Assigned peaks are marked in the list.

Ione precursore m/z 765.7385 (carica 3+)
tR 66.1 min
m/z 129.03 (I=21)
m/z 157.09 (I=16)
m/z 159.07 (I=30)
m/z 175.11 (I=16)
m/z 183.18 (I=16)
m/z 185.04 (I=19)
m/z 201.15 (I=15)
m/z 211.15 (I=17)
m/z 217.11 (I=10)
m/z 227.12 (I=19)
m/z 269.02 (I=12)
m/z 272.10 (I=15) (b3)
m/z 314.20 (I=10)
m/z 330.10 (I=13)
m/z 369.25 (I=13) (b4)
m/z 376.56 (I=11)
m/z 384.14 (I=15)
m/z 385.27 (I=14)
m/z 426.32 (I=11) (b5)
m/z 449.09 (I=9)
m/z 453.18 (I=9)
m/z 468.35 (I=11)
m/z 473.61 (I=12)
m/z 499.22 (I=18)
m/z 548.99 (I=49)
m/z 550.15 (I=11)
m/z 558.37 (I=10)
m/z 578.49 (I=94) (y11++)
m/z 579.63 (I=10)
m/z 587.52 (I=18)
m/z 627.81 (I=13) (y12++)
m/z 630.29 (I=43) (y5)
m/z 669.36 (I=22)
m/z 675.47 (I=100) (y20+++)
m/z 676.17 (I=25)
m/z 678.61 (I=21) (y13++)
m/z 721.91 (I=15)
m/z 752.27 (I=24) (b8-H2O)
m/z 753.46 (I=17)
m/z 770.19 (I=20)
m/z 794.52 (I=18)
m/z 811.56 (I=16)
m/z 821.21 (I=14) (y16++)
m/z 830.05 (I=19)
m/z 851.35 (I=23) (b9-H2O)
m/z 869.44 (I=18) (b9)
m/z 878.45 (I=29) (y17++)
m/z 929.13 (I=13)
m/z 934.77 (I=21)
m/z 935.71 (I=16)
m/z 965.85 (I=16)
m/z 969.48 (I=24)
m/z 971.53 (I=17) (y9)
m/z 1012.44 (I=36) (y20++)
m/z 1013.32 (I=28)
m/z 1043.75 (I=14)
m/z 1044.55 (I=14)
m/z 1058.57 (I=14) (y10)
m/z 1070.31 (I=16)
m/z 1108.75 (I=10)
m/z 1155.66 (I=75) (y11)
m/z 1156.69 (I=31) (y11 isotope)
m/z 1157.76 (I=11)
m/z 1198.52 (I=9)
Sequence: TGLPGNDDVATVPSGGKVPWSLK (confidence 99%)
Modified residues: none | Explained intensity: 44% | Bonds covered: 12 of 22 | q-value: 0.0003 | Species: Mus musculus | Observed mass: 2294.194 Da | Order not shown by the fragments: T1-L3, D8-V9, G15-V18, P19-K23

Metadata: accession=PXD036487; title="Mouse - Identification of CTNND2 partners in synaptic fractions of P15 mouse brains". The sample analysed here came from Mus musculus. Digest: trypsin. Acquisition: HCD on Orbitrap Fusion. Fragments were measured at unit resolution, so match them within 0.5 m/z.